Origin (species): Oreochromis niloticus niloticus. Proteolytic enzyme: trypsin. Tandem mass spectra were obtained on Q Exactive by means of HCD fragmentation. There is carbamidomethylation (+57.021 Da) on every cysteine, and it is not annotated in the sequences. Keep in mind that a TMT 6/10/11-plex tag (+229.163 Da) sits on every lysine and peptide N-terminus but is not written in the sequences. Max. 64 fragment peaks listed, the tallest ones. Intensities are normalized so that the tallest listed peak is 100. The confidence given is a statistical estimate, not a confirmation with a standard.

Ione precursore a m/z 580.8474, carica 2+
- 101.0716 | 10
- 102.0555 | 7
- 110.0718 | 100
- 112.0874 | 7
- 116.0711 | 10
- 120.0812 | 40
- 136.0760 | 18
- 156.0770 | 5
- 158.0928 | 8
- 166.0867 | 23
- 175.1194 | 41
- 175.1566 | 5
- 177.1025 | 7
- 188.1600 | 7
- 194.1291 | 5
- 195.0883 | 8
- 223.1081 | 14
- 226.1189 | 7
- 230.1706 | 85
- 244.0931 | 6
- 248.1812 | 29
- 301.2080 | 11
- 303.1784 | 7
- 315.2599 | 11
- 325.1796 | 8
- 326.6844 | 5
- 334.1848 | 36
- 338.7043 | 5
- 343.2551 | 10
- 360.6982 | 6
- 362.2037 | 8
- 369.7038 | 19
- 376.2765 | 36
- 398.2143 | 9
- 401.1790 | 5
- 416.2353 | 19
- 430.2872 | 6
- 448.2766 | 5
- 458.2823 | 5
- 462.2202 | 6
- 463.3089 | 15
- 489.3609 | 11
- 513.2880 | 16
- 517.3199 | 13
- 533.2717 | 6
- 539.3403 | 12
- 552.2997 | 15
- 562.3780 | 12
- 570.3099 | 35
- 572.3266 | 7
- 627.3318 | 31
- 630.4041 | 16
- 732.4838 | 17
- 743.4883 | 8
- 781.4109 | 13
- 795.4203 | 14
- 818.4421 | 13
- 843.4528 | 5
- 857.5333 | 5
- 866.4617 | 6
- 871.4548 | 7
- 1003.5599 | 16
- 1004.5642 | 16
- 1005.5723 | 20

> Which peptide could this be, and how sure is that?
ISSLINER
Reliability: high

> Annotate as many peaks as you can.
intact tag	230.1706
y1	175.1194
b4	630.4041
y7	818.4421
b3	517.3199
a1	315.2599
b1	343.2551
y1-NH3	158.0928
b5	743.4883
imm(E)	102.0555
imm(R-NH3)	112.0874
b2	430.2872
y3-NH3	401.1790
b6	857.5333

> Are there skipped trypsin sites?
No missed sites.

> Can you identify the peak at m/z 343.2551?
Ion: b1. m/z: 343.2551. Corresponds to the first residue (I), charge 1+.

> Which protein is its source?
Sphingomyelin phosphodiesterase 4 (SMPD4, A0A669FBL4), residues 733 to 740.